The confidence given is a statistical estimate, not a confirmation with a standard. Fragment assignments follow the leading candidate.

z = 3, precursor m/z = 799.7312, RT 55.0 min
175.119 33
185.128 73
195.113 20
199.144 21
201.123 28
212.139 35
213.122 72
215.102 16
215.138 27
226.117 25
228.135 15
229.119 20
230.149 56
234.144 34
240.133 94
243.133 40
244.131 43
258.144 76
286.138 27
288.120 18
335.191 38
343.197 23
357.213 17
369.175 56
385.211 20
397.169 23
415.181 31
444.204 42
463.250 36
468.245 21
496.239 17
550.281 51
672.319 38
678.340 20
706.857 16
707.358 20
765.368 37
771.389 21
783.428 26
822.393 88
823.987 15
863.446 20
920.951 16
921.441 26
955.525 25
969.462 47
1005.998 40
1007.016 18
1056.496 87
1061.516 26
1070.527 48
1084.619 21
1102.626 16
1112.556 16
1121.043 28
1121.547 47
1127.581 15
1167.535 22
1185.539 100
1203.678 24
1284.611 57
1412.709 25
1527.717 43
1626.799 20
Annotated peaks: 234.144 [y2 +SK], 335.191 [y3 +T], 463.250 [y5 +GA], 550.281 [y6 +S], 678.340 [y7 +Q], 765.368 [y8 +S], 822.393 [y9 +G], 969.462 [y10 +F], 1056.496 [y11 +S], 1185.539 [y12 +E], 1284.611 [y13 +V], 1412.709 [y14 +K], 706.857 [y14^2+], 1527.717 [y15 +D], 1626.799 [y16 +V], 863.446 [y17^2+ +V], 920.951 [y18^2+ +D], 1005.998 [y20^2+ +GL], 1070.527 [y21^2+ +E], 1121.043 [y22^2+ +T], 258.144 [b2 +[Carbamidomethyl]-VT], 444.204 [b4 +EG], 672.319 [b6 +LD], 771.389 [b7 +V], 1167.535 [y12-18], 1061.516 [y21-18^2+], 240.133 [b2-18], 369.175 [b3-18], 230.149 [a2], 199.144 [internal VV], 201.123 [internal LD-28], 215.102 [internal DV], 229.119 [internal LD], 244.131 [internal DK], 286.138 [internal GLD], 288.120 [internal TEG], 343.197 [internal VDK], 357.213 [internal KVE], 415.181 [internal EGLD], 707.358 [y14^2+ M+1], 1121.547 [y22^2+ M+1]
Putative IDs:
  [Carbamidomethyl]-VTEGLDVVDKVESFGSQSGATSK | 0.85
PTMs: carbamidomethylation on the N-terminus | Monoisotopic mass: 2396.1707 Da | Precursor error: +0.4 ppm | From protein: Peptidyl-prolyl cis-trans isomerase (PHATRDRAFT_34933, B7FX39) | Location: 132-154 | Precursor neutral mass: 2396.172 Da

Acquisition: The sample derives from Phaeodactylum tricornutum. Recorded for this sample: material: cells. Proteolytic enzyme: trypsin. The measurements were made on Q Exactive Plus.